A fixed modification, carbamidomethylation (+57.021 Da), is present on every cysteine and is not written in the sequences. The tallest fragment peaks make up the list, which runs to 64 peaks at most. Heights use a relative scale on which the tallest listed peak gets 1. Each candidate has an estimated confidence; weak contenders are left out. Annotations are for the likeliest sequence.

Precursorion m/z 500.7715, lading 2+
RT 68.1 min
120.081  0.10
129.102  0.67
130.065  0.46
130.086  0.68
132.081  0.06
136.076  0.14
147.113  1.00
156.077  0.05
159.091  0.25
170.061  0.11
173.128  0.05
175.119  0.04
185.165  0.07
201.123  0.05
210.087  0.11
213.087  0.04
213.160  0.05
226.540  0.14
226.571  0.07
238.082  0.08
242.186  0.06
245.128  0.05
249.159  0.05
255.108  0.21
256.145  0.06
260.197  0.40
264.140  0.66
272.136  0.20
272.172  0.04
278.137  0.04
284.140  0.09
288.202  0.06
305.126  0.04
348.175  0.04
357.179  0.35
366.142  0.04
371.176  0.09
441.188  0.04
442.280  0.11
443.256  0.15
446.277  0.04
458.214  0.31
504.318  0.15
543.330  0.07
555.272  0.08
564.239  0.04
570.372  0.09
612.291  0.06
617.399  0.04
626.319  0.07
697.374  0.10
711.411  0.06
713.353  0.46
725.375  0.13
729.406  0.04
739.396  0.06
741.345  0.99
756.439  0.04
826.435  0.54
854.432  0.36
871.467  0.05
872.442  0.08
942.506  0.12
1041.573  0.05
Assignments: y1 (147.113), b5 (741.345), y1-NH3 (130.086), y1-H2O (129.102), a6 (826.435), a5 (713.353), y2 (260.197), b6 (854.432), b3 (458.214), W immonium (159.091), b2-NH3 (255.108), b2 (272.136), y6++ (443.256), b5++ (371.176), int. WP (284.140), b4 (555.272), int. RWPW (626.319), y4 (543.330), y2-H2O (242.186), int. WP-CO (256.145), y4++ (272.172), y5 (729.406), b3-NH3 (441.188), y3 (446.277), b4++ (278.137)
Peptide call: DRWPWLK (99%)
Formula: C49H69N13O10; Calculated monoisotopic mass: 999.5290 Da; Backbone bonds with an ion: 6 of 6; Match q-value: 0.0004; Taxon: Fervidobacterium changbaicum; Observed mass: 999.528 Da; Specificity: one end was not made by the enzyme; Order taken from the database: none

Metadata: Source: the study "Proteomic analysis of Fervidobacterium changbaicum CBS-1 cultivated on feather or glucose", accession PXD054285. This one is from Fervidobacterium changbaicum. The sample: strain: CBS-1; genome: CP026721. Proteolytic enzyme: trypsin. Spectra from Orbitrap Exploris 480.